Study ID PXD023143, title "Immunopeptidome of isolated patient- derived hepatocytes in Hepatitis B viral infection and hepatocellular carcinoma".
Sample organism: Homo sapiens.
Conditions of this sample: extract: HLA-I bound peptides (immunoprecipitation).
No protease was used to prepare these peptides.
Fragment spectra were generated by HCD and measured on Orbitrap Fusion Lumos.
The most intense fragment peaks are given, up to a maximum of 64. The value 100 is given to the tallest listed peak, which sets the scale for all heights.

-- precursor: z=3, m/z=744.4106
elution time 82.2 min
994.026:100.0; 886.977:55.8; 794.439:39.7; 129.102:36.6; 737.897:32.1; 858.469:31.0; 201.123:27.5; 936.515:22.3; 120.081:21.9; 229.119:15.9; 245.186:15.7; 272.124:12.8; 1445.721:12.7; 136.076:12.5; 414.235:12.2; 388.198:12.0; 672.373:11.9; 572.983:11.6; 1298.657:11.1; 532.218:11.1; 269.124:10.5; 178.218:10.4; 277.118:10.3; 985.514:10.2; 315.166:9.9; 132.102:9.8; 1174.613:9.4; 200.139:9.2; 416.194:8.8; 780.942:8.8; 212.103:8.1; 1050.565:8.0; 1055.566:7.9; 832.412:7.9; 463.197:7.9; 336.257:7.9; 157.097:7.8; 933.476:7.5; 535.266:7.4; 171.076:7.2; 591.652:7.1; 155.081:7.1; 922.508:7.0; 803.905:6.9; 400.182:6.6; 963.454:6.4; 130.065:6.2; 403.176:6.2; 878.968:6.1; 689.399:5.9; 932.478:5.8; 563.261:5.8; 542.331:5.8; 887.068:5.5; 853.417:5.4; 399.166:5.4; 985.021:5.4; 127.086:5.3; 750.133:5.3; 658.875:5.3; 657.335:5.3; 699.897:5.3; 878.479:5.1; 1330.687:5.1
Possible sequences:
  AKDVKFGADARALMLQGVDLL (confident, 99%)
PTMs: none
Calculated mass: 2230.2144 Da
Mass error: -2.0 ppm
Matched intensity: 63%
Bonds covered: 14 of 20
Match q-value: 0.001
Species: Homo sapiens
Peak assignments:
994.026  b19^2
886.977  b17^2
794.439  b15^2
129.102  int(GV-CO)
737.897  b14^2
858.469  b16^2
201.123  int(DL-CO)
936.515  b18^2
120.081  imm. F
229.119  int(DL)
245.186  y2
272.124  int(GVD)
414.235  b4
672.373  b13^2
985.514  b10-H2O
315.166  b3
132.102  y1
200.139  b2
1050.565  b20^2
157.097  int(GV)
400.182  int(QGVD)
689.399  b6
932.478  b9
542.331  b5
985.021  b19-H2O^2